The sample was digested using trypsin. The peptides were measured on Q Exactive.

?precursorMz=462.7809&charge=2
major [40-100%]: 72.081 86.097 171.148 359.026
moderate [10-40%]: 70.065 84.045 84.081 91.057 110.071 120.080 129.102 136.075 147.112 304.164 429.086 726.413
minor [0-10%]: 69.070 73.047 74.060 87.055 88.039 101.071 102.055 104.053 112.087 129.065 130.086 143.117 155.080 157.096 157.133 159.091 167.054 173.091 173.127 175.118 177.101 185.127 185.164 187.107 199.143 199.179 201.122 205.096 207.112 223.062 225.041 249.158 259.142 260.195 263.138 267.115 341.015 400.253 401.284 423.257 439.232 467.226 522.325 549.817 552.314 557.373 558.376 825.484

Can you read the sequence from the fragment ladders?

Since the precursor at m/z 462.7809 has charge 2+, its neutral mass is 923.547 Da.

y series read C-terminus first; origin at water plus a proton (19.018):
y1 147.112: +128.094 = K
y2 260.195: +113.083 = L/I
y3 423.257: +163.062 = Y
y4 522.325: +99.068 = V
y6 726.413: +204.088 = tentatively F + G, order unknown
y7 825.484: +99.071 = V
Final y -> MH+: 99.07 = V

So far the sequence reads VV[204.088 Da]VYLK, with masses in place of the unread parts. L is written for L/I.

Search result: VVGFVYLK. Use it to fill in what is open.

GF accounts for the 204.088 gap (calc. 204.090).
Calculated mass 923.548 Da; observed 923.547 Da.

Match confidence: almost certain
Assigned peaks:
147.112 → y1
260.195 → y2
423.257 → y3
522.325 → y4
726.413 → y6
825.484 → y7
199.143 → b2
129.102 → y1-H2O
130.086 → y1-NH3
171.148 → a2
157.096 → internal VG
177.101 → internal GF-CO
205.096 → internal GF
263.138 → internal VY
304.164 → internal VGF
467.226 → internal GFVY
72.081 → immonium V
84.081 → immonium K-NH3
86.097 → immonium L/I
120.080 → immonium F
136.075 → immonium Y